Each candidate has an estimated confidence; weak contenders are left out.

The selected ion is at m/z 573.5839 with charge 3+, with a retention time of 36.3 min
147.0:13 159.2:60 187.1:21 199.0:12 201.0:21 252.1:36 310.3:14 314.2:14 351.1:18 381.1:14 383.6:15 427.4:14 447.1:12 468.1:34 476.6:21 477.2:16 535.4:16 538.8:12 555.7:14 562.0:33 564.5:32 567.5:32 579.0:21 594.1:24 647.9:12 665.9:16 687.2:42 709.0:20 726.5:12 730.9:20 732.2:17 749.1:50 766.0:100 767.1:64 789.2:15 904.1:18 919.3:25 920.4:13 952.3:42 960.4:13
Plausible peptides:
1. NHVC(nem)STWGDFHYK - 99%
Mods: N-ethylmaleimide on C4 | Formula: C78H103N21O22S | Monoisotopic mass: 1717.7307 Da | Error: -0.5 ppm | Bond coverage: 10 of 12 | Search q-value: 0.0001 | Source protein: Mucin-2 (Muc2, Q80Z19) | Species: Mus musculus | Observed mass: 1717.730 Da | Residues whose order the peaks leave open: N1-H2, H11-Y12
Fragment ions: y1 +K 147.0, y3 +HY 447.1, y4 +F 594.1, y5 +D 709.0, y6 +G 766.0, y6 2+ 383.6, y7 +W 952.3, y7 2+ 476.6, b2 +NH 252.1, b3 +V 351.1, b4 +C(nem) 579.0, b5 +S 665.9, b7 2+ +TW 477.2, b5-H2O 647.9, b6-H2O or y6-NH3 749.1, prec-H2O 3+ 567.5, Imm-W 159.2

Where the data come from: Digested with trypsin. Fragmentation was carried out by HCD, with Orbitrap Fusion Lumos as the instrument. Fragment masses are of low resolution, good to about 0.5 m/z.